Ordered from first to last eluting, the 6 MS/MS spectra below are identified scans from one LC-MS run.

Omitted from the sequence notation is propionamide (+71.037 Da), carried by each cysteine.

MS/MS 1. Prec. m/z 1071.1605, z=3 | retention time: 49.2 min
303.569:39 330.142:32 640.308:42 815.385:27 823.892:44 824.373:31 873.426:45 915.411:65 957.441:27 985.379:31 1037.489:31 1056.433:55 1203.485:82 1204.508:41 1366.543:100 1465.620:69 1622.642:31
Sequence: SGGGAVGGEKDPPPPGTQGVVYFADDDNTYSR picked at isotope +1 [90%]
Peak identities: 640.31 [y5], 985.38 [y8], 1056.43 [y9], 1203.49 [y10], 1366.54 [y11], 1465.62 [y12], 330.14 [b5], 915.41 [b11], 823.89 [b19^2+], 873.43 [b20^2+], 815.39 [b19-17^2+]

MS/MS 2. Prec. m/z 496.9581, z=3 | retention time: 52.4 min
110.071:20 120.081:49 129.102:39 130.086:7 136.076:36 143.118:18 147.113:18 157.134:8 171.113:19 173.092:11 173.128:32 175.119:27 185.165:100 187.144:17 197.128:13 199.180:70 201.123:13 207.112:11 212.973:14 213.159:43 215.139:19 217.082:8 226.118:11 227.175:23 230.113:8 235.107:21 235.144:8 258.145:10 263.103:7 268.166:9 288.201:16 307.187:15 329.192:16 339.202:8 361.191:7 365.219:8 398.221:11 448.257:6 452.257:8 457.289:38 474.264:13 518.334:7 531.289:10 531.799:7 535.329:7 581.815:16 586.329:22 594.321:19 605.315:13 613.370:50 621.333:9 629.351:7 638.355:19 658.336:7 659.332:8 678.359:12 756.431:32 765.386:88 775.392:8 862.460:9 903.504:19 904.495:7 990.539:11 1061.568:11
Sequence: LVITASFGIEPGRK picked at isotope +1 [99%]
Peak identities: 147.11 [y1], 457.29 [y4], 586.33 [y5], 756.43 [y7], 903.50 [y8], 452.26 [y8^2+], 990.54 [y9], 1061.57 [y10], 531.29 [y10^2+], 581.82 [y11^2+], 638.36 [y12^2+], 213.16 [b2], 129.10 [y1-18], 130.09 [y1-17], 629.35 [y12-18^2+], 185.17 [a2], 120.08 [immonium F]

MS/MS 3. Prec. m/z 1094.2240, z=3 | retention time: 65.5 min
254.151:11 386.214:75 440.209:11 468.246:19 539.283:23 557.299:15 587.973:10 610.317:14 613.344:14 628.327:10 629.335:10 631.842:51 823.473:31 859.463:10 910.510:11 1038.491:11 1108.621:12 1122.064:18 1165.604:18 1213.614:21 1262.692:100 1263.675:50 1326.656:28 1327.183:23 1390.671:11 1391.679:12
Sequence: ASIVDAAPEPSPAPQELSEQPGPTSPLGGLPGGR picked at isotope +1 [90%]
Peak identities: 386.21 [y4], 613.34 [y7], 823.47 [y9], 910.51 [y10], 1108.62 [y12], 1262.69 [y14], 631.84 [y14^2+], 1213.61 [y25^2+], 1326.66 [y27^2+], 557.30 [b6], 628.33 [b7], 1038.49 [b11], 254.15 [b3-18], 468.25 [b5-18], 539.28 [b6-18], 610.32 [b7-18], 629.34 [b7 M+1]

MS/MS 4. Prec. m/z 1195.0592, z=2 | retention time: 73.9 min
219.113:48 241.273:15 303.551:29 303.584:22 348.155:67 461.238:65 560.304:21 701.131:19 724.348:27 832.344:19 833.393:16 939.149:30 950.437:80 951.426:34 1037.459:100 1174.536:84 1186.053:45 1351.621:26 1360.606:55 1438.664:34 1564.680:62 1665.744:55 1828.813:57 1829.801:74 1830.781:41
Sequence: FAELVYTGFWHSPECEFVR picked at isotope +1 [99%]
Peak identities: 724.35 [y5], 950.44 [y7], 1037.46 [y8], 1174.54 [y9], 1360.61 [y10], 1564.68 [y12], 1665.74 [y13], 833.39 [y13^2+], 1828.81 [y14], 219.11 [b2], 348.16 [b3], 461.24 [b4], 560.30 [b5], 1351.62 [b11], 1438.66 [b12], 1186.05 [precursor-17^2+]

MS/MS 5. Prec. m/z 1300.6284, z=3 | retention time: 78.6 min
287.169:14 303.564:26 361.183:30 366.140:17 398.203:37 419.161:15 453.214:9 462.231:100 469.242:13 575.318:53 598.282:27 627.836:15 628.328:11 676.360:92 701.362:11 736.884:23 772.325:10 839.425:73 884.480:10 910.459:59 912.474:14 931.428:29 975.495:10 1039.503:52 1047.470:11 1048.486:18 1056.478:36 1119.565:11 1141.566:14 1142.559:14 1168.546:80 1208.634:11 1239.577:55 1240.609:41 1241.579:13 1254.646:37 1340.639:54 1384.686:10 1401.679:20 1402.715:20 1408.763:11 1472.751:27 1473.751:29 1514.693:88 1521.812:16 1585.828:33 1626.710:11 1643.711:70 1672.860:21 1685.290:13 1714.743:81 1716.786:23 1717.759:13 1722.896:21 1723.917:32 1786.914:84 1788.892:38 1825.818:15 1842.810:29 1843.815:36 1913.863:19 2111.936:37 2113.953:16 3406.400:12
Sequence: AM(+15.99)AEINERPIIFALSNPTAQAECTAEEAYTLTEGR picked at isotope +2 [99%]
Peak identities: 361.18 [y3], 462.23 [y4], 575.32 [y5], 676.36 [y6], 839.43 [y7], 910.46 [y8], 1039.50 [y9], 1168.55 [y10], 1239.58 [y11], 1340.64 [y12], 1514.69 [y13], 1643.71 [y14], 1714.74 [y15], 1842.81 [y16], 1913.86 [y17], 2111.94 [y19], 1056.48 [y19^2+], 419.16 [b4], 931.43 [b8], 1141.57 [b10], 1254.65 [b11], 627.84 [b11^2+], 701.36 [b12^2+], 1472.75 [b13], 736.88 [b13^2+], 1585.83 [b14], 1672.86 [b15], 1786.91 [b16], 1626.71 [y14-17], 1825.82 [y16-17], 1047.47 [y19-18^2+], 1384.69 [b12-17], 1408.76 [b13-64], 1119.57 [b21-17^2+], 398.20 [int PTAQ], 469.24 [int PTAQA], 598.28 [int PTAQAE], 1142.56 [b10 M+1], 1473.75 [b13 M+1], 1843.82 [y16 M+1]

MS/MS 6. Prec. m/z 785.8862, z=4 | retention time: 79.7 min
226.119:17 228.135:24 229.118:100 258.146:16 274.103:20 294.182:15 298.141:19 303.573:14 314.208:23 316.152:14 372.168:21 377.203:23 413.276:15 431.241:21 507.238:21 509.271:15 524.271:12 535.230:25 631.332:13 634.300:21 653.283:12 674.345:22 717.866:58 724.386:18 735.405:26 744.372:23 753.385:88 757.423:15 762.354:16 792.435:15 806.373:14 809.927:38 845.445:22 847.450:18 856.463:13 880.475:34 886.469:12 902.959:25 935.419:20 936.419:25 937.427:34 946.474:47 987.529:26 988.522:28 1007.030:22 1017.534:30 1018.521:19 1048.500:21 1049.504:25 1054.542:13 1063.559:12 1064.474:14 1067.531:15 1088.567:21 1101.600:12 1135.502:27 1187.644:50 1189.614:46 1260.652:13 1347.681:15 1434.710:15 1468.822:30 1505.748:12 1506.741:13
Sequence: GAWGYVQGGMGALSDAIASSATAHGVSIFTEK picked at isotope +1 [99%]
Peak identities: 377.20 [y3], 524.27 [y4], 724.39 [y6], 880.48 [y8], 1017.53 [y9], 509.27 [y9^2+], 1088.57 [y10], 1189.61 [y11], 1260.65 [y12], 1347.68 [y13], 674.35 [y13^2+], 1434.71 [y14], 717.87 [y14^2+], 1505.75 [y15], 753.39 [y15^2+], 809.93 [y16^2+], 845.45 [y17^2+], 902.96 [y18^2+], 946.47 [y19^2+], 372.17 [b4], 535.23 [b5], 634.30 [b6], 762.35 [b7], 1064.47 [b11], 1135.50 [b12], 258.15 [y2-18], 507.24 [y4-17], 744.37 [y15-18^2+], 228.14 [int VQ], 274.10 [int SDA], 298.14 [int LSD-18], 316.15 [int LSD], 1506.74 [y15 M+1]

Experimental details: The sample analysed here came from Bos taurus. Sample conditions: strain: German Holstein; material: kidney cortex and medulla; medium: total mixed ration, 15% crude protein. Proteolysis: trypsin. Measured on Q Exactive HF.